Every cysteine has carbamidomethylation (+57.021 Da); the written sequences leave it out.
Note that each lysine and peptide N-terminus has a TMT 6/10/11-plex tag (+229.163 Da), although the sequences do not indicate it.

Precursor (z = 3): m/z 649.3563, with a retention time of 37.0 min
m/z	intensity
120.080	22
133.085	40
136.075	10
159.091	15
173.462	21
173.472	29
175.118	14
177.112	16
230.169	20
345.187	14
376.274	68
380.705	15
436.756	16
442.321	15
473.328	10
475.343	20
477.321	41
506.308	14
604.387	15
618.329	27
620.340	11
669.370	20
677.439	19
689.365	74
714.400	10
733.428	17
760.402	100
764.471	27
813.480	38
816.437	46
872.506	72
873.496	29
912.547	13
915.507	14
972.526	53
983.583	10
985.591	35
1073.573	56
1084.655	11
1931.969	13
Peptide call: DTTAAAITGVFYFLAR (secure)
Modified residues: only the fixed ones; Formula: C88[13C]4H141N20[15N]O25; Calculated monoisotopic mass: 1945.0512 Da; Matched intensity: 43%; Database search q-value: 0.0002; Species: Chaetomium thermophilum; Precursor neutral mass: 1945.047 Da
Peak annotations: 760.402 -> b6 | 689.365 -> b5 | 1073.573 -> y9 | 972.526 -> y8 | 816.437 -> y6 | 618.329 -> b4 | 120.080 -> imm. F | 230.169 -> cleaved tag | 669.370 -> y5 | 175.118 -> y1 | 506.308 -> y4 | 915.507 -> y7 | 620.340 -> y11-H2O++ | 136.075 -> imm. Y

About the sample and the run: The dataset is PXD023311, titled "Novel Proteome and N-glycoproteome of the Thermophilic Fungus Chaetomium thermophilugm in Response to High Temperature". Species of origin: Thermochaetoides thermophila. Sample conditions: strain: CGMCC 3.17990; material: mycelium; medium: CCM medium; time: 3 days growth; temperature: 30, 50 and 55 °C mixed in one TMT set; fraction: 15. Digestion was done with trypsin. The mass spectrometer used was Q Exactive Plus, with HCD as the fragmentation method.